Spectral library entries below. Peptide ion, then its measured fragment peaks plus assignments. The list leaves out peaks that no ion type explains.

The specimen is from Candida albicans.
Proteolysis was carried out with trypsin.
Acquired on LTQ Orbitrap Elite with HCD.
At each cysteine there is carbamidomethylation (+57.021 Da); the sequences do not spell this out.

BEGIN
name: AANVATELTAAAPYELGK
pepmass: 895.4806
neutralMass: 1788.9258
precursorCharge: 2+
|m/z|I %|assignment|
|---:|---:|---:|
|129.103|78|y1-H2O|
|130.087|20|y1-NH3|
|136.077|56|imm(Y)|
|143.082|21|b2|
|147.114|40|y1|
|186.125|26|y2-H2O|
|204.136|26|y2|
|257.126|73|b3|
|317.222|22|y3|
|328.200|29|a4|
|356.196|37|b4|
|390.169|30|int. PYE|
|706.381|100|y6|
|777.420|37|y7|
|848.456|26|y8|
|919.488|27|y9|
|1020.542|37|y10|
|1363.710|20|y13|
END
Posterior probability: 0.90

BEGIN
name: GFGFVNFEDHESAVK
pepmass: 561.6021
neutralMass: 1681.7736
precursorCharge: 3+
|m/z|I %|assignment|
|---:|---:|---:|
|110.072|10|imm(H)|
|120.082|100|imm(F)|
|129.103|14|y1-H2O|
|130.087|9|y1-NH3|
|147.114|12|y1|
|177.103|64|a2|
|205.098|21|b2|
|214.120|5|int. VN|
|234.125|4|a3|
|246.183|6|y2|
|262.120|7|b3|
|404.252|3|y4|
|588.273|4|y10^2+|
|637.807|3|y11^2+|
|670.355|4|y6|
|785.386|5|y7|
|914.426|5|y8|
|1061.497|4|y9|
|1175.542|5|y10|
END
Posterior probability: 0.99

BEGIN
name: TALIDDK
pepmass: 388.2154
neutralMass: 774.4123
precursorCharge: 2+
|m/z|I %|assignment|
|---:|---:|---:|
|129.103|51|y1-H2O|
|130.087|27|y1-NH3|
|145.098|100|a2|
|147.114|46|y1|
|157.134|9|int. AL-CO|
|173.093|38|b2|
|185.130|9|int. AL|
|199.182|19|int. LI-CO|
|227.177|9|int. LI|
|244.131|7|y2-H2O|
|262.141|52|y2|
|359.157|5|y3-H2O|
|377.169|40|y3|
|490.254|24|y4|
|603.339|29|y5|
|674.377|11|y6|
END
Posterior probability: 0.99

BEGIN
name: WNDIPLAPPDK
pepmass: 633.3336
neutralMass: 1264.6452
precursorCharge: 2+
|m/z|I %|assignment|
|---:|---:|---:|
|129.103|19|y1-H2O|
|130.087|8|y1-NH3|
|147.114|16|y1|
|159.093|61|imm(W)|
|169.098|6|int. AP|
|183.150|9|int. IP-CO|
|211.145|9|int. IP|
|282.183|10|int. PLA|
|284.105|21|b2-NH3|
|301.131|8|b2|
|310.143|8|int. PPD|
|359.195|15|y3|
|399.132|39|b3-NH3|
|416.159|29|b3|
|438.237|9|y4-H2O|
|456.248|100|y4|
|527.285|15|y5|
|737.423|48|y7|
|965.532|7|y9|
END
Posterior probability: 0.99

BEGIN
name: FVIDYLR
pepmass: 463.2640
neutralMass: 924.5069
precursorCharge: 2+
|m/z|I %|assignment|
|---:|---:|---:|
|120.082|100|imm(F)|
|136.077|59|imm(Y)|
|158.093|4|y1-NH3|
|175.120|16|y1|
|201.125|4|int. ID-CO|
|219.151|42|a2|
|229.119|3|int. ID|
|247.146|8|b2|
|271.178|5|y2-NH3|
|392.183|5|int. IDY|
|434.242|3|y3-NH3|
|451.269|24|y3|
|566.297|15|y4|
|679.381|41|y5|
|778.449|6|y6|
END
Posterior probability: 0.99

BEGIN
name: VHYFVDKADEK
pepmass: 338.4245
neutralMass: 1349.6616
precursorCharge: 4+
|m/z|I %|assignment|
|---:|---:|---:|
|110.072|31|imm(H)|
|120.082|63|imm(F)|
|129.103|100|y1-H2O|
|130.087|29|y1-NH3|
|136.077|33|imm(Y)|
|147.114|23|y1|
|209.141|5|a2|
|237.136|53|b2|
|244.130|4|int. DK|
|258.146|27|y2-H2O|
|273.136|6|int. HY-CO|
|276.157|19|y2|
|301.131|10|int. HY|
|315.168|6|int. DKA|
|353.177|7|y6^2+|
|391.185|6|y3|
|400.200|45|b3|
|430.193|12|int. DKAD|
|462.221|16|y4|
|547.269|5|b4|
|705.345|7|y6|
END
Posterior probability: 0.99